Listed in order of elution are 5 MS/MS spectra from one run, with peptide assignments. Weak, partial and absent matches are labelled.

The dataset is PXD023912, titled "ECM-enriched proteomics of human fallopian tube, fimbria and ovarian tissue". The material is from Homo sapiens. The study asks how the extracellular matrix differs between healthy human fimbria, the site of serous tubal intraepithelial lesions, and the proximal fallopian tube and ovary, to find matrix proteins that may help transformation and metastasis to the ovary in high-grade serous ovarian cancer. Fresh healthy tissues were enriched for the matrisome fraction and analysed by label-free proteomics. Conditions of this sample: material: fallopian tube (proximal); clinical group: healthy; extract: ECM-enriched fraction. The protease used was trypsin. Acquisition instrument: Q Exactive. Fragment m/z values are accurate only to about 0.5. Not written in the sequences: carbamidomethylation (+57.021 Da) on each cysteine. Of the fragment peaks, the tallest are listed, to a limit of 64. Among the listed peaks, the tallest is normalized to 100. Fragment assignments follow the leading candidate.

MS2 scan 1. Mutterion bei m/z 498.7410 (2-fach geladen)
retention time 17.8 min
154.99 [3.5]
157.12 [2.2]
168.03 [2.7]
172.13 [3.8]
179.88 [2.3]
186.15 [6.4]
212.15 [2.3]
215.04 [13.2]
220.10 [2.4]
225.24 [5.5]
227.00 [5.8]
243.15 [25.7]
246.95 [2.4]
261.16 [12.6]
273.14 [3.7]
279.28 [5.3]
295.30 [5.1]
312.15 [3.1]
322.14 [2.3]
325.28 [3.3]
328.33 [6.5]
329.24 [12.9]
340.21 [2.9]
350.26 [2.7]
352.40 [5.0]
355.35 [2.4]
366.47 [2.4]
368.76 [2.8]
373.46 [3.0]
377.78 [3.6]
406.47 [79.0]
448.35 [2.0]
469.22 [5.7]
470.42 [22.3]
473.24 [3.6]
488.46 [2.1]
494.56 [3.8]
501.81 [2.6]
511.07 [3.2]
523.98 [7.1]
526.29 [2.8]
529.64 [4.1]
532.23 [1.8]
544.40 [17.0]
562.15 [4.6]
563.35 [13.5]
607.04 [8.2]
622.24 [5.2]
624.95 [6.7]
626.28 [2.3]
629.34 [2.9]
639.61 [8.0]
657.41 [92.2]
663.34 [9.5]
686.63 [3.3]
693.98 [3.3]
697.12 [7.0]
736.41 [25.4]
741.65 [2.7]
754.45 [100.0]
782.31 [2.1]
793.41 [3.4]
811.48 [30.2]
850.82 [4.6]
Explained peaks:
215.04 a_4
225.24 b_4-18
243.15 b_4
261.16 y_3
312.15 a_5
322.14 b_5-18
329.24 y_7^2
340.21 b_5
406.47 y_9^2
470.42 y_11^2
526.29 y_6-18
544.40 y_6
657.41 y_7
736.41 b_9
754.45 y_8
811.48 y_9
Putative peptide: GGAGPP[+15.9949]GPEGGK
How sure: 75%
Not ruled out: none in contention
Neutral mass: 995.467 Da

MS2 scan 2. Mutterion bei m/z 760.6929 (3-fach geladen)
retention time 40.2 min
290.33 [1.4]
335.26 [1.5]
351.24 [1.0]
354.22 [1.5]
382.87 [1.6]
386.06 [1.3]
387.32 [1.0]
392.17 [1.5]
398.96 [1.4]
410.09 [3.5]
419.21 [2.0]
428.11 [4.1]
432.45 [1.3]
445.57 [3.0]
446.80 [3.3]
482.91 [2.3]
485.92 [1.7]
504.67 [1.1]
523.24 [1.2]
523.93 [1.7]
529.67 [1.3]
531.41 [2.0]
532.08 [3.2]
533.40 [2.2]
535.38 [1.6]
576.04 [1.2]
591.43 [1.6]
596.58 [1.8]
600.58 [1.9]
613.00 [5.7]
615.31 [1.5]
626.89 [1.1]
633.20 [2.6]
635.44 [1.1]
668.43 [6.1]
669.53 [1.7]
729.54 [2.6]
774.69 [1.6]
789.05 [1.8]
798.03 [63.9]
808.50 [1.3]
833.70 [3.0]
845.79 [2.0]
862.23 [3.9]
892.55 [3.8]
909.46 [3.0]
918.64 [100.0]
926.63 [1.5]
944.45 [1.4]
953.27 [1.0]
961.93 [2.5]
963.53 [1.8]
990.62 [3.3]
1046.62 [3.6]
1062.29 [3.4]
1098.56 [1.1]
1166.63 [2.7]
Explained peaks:
428.11 b_5-17
446.80 y_10^2
798.03 y_18^2
833.70 y_19^2
862.23 y_20^2
892.55 y_10
918.64 y_21^2
961.93 y_22^2
990.62 y_23^2
1046.62 y_12
1166.63 y_13-17
Putative peptide: GENGSP[+15.9949]GAP[+15.9949]GAP[+15.9949]GHPGPP[+15.9949]GPVGPAGK
How sure: 15%
Not ruled out: GENGSP[+15.9949]GAP[+15.9949]GAPGHP[+15.9949]GPP[+15.9949]GPVGPAGK, 10%; GENGSP[+15.9949]GAPGAP[+15.9949]GHP[+15.9949]GPP[+15.9949]GPVGPAGK, 5%
Localization is not certain.
Neutral mass: 2279.057 Da

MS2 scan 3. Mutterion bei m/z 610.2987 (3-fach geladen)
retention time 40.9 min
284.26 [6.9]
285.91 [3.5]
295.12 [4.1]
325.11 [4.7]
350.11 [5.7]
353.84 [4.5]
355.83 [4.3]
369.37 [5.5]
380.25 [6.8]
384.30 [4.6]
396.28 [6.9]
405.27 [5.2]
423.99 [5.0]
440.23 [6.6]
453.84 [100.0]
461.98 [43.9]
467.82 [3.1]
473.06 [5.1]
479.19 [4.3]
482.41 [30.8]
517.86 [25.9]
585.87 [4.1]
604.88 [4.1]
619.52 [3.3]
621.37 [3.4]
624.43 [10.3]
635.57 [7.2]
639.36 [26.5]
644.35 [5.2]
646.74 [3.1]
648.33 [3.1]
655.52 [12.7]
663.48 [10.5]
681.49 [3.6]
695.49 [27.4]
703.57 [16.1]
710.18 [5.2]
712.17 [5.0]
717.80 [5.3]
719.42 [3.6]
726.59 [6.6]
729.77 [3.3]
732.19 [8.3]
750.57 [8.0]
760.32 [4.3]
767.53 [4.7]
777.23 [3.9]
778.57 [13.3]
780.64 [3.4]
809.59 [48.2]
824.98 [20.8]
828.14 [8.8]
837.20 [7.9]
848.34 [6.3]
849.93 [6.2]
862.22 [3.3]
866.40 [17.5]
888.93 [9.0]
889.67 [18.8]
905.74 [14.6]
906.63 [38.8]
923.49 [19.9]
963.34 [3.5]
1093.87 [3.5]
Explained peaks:
440.23 b_5
453.84 y_10^2
461.98 b_11^2
482.41 y_11^2
517.86 y_12^2
624.43 b_7
639.36 y_7
663.48 b_8-18
681.49 b_8
695.49 y_16^2
780.64 y_18^2
809.59 y_9
828.14 y_19-18^2
837.20 y_19^2
866.40 b_10
906.63 y_10
923.49 b_11
Putative peptide: VGP[+15.9949]P[+15.9949]GPSGNAGPP[+15.9949]GPP[+15.9949]GPAGK
How sure: 40%
Not ruled out: VGPP[+15.9949]GP[+15.9949]SGNAGPP[+15.9949]GPP[+15.9949]GPAGK, 20%
Localization is not certain.
Neutral mass: 1827.874 Da

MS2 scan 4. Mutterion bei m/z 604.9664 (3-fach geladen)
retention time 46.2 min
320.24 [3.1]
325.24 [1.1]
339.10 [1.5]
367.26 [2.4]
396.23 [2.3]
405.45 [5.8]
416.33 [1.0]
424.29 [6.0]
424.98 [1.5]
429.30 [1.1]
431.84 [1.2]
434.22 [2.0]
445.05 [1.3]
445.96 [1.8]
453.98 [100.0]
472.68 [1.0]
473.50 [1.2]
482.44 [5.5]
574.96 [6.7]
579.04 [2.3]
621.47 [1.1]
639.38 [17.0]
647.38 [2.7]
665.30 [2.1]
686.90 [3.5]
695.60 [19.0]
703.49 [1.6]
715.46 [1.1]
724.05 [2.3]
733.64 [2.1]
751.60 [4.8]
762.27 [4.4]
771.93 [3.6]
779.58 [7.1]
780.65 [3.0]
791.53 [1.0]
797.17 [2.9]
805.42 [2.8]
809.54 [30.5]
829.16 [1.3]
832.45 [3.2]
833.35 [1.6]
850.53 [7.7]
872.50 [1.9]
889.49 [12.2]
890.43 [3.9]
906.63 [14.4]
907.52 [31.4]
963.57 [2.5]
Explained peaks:
320.24 y_7^2
367.26 b_4
405.45 y_9^2
424.29 b_5
453.98 y_10^2
482.44 y_11^2
574.96 y_13^2
639.38 y_7
665.30 b_8
695.60 y_16^2
724.05 y_17^2
779.58 b_9
805.42 b_19^2
809.54 y_9
832.45 b_10-18
833.35 b_10-18 iso1
850.53 b_10
889.49 b_11-18 or y_10-17
906.63 y_10
907.52 b_11
963.57 y_11
Putative peptide: VGPP[+15.9949]GPSGNAGPP[+15.9949]GPP[+15.9949]GPAGK
How sure: 65%
Not ruled out: none in contention
Neutral mass: 1811.877 Da

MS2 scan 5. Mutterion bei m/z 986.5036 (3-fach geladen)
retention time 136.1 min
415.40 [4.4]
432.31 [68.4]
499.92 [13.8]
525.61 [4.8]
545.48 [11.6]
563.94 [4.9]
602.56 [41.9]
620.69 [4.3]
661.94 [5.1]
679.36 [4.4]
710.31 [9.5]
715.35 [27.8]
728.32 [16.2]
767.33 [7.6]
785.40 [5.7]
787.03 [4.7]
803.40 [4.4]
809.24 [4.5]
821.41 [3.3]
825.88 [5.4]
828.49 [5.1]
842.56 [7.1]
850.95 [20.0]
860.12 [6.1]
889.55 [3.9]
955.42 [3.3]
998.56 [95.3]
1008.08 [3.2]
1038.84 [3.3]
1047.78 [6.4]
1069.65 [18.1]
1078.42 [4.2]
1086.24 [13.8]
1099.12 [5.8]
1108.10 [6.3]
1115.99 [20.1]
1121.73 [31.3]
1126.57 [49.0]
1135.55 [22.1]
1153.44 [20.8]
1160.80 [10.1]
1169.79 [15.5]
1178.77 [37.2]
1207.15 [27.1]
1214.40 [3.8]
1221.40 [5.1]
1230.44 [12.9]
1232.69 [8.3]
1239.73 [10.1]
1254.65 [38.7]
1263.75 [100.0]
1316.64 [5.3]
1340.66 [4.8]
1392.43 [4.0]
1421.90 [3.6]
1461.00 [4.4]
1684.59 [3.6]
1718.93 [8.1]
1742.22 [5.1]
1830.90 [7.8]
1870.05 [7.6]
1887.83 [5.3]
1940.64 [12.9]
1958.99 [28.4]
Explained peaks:
432.31 y_4
499.92 y_10^2
545.48 y_5
563.94 y_12^2
602.56 y_6
710.31 b_9-18
715.35 y_7
728.32 b_9
767.33 b_10-18
785.40 b_10
803.40 b_19^2
828.49 y_8
850.95 b_20-18^2
860.12 b_20^2
998.56 y_10
1038.84 y_22^2
1069.65 y_11
1115.99 y_24^2
1121.73 b_26^2
1126.57 y_12
1135.55 b_14-18
1153.44 b_14
1169.79 b_27-18^2
1178.77 b_27^2
1207.15 b_28^2
1230.44 y_27^2
1239.73 y_13
1254.65 b_29-18^2
1263.75 b_29^2
1392.43 b_32^2
1718.93 b_20
Putative peptide: GPSGEAGTAGPP[+15.9949]GTP[+15.9949]GPQGLLGAP[+15.9949]GILGLP[+15.9949]GSR
How sure: 20%
Not ruled out: GPSGEAGTAGPP[+15.9949]GTPGP[+15.9949]QGLLGAP[+15.9949]GILGLP[+15.9949]GSR, 15%
Localization is not certain.
Neutral mass: 2956.489 Da